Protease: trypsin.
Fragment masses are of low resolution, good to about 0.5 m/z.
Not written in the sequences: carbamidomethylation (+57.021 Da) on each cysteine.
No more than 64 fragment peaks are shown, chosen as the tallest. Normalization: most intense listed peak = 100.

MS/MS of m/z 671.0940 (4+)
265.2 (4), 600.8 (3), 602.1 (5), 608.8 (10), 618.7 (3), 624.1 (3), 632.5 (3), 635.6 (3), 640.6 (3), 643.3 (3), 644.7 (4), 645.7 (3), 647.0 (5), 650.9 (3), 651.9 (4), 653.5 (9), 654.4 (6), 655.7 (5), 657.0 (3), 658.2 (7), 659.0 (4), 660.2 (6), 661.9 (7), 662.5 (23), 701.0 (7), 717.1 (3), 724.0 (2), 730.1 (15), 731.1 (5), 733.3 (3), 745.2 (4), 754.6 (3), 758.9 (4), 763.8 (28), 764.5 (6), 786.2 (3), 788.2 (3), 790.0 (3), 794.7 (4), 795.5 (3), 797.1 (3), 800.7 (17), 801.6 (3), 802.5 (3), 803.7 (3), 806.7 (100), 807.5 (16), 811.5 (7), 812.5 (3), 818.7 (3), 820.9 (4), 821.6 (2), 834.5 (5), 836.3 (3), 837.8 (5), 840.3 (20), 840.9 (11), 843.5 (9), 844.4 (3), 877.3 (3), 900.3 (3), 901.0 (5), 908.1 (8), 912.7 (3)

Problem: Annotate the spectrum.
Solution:
* 754.6 = y6
* 811.5 = y7
* 730.1 = y20³⁺
* 763.8 = y21³⁺
* 806.7 = y22³⁺
* 840.3 = y23³⁺
* 265.2 = b2
* 800.7 = y22-H2O³⁺
* 653.5 = y5 or b6
* 812.5 = y7 13C

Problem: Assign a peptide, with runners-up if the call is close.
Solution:
1. YTETSAALNHNVDELLVGTIDHIR 99%

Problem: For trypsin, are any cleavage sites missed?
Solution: The peptide contains none.